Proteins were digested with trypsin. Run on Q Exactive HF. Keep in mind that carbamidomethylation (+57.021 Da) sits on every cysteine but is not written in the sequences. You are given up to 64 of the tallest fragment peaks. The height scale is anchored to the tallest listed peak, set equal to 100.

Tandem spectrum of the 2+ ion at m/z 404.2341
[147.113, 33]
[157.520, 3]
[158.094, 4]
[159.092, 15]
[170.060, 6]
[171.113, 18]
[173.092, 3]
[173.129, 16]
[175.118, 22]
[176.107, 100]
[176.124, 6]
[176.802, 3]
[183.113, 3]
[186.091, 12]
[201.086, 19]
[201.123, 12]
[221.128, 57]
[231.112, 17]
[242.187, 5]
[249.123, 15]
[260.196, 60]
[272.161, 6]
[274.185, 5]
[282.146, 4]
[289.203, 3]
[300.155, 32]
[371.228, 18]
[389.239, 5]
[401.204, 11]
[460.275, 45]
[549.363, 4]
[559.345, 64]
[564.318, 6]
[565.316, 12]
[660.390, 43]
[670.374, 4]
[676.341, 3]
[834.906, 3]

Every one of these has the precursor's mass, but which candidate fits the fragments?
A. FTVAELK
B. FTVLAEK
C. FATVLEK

It is A, FTVAELK. Per candidate, the matched b and y ions number 7 for A, 5 for B and 3 for C.

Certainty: confident, 99%
Annotation: [(147.113, "y1"), (171.113, "int(VA)"), (173.092, "int(AE-CO)"), (173.129, "int(TV-CO)"), (183.113, "int(TV-H2O)"), (201.086, "int(AE)"), (201.123, "int(TV)"), (221.128, "a2"), (231.112, "b2-H2O"), (242.187, "y2-H2O"), (249.123, "b2"), (260.196, "y2"), (272.161, "int(TVA)"), (282.146, "int(VAE-H2O)"), (300.155, "int(VAE)"), (371.228, "y3-H2O"), (389.239, "y3"), (401.204, "int(TVAE)"), (460.275, "y4"), (559.345, "y5"), (660.390, "y6")]